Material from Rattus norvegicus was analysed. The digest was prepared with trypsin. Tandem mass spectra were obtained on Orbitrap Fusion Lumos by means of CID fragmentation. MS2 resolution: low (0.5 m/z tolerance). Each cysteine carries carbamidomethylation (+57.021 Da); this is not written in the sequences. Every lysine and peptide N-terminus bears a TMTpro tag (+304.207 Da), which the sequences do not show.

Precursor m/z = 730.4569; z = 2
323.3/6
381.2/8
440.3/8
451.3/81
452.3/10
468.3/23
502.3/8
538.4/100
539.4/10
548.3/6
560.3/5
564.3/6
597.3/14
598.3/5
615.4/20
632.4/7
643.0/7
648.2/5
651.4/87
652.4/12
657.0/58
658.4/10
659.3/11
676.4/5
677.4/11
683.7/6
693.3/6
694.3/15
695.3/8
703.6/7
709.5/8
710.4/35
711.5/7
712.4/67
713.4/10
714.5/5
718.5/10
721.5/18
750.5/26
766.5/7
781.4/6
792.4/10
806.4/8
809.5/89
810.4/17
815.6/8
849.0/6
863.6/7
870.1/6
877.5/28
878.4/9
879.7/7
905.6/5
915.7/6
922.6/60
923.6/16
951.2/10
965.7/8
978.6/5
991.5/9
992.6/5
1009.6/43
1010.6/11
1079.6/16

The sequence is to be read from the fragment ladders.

From precursor m/z 730.4569 and charge 2+, the neutral mass comes to 1458.899 Da.

Starting from water plus a proton (19.018), the y series reads from the C-terminus:
y1 451.3: +432.3 = K(+304.21)
y2 538.4: +87.1 = S
y3 651.4: +113.0 = L/I
y4 750.5: +99.1 = V
y5 863.6: +113.1 = L/I
What is left from the last y ion to MH+: 596.3 = a gap (could be E + Y, after taking off the terminal +304.21, in either order)

b series read N-terminus first; origin at a proton (1.007):
b1 468.3: +467.3 = Y with the terminal +304.21
b2 597.3: +129.0 = E
b3 710.4: +113.1 = L/I
b4 809.5: +99.1 = V
b5 922.6: +113.1 = L/I
b6 1009.6: +87.0 = S
(MH+ - H2O) less the final b ion: 432.3 = K(+304.21)

Matched peptide: YELVLSK. Calculated mass: 1458.894 Da. Note that the steps do not separate L from I.

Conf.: very strong
Annotated peaks:
  440.3 a1
  451.3 y1
  452.3 y1 isotope
  468.3 b1
  538.4 y2
  539.4 y2 isotope
  597.3 b2
  598.3 b2 isotope
  651.4 y3
  652.4 y3 isotope
  693.3 b3-NH3
  710.4 b3
  711.5 b3 isotope
  721.5 p-H2O 2+
  750.5 y4
  781.4 a4
  809.5 b4
  810.4 b4 isotope
  863.6 y5
  905.6 b5-NH3
  922.6 b5
  923.6 b5 isotope
  991.5 b6-H2O
  1009.6 b6
  1010.6 b6 isotope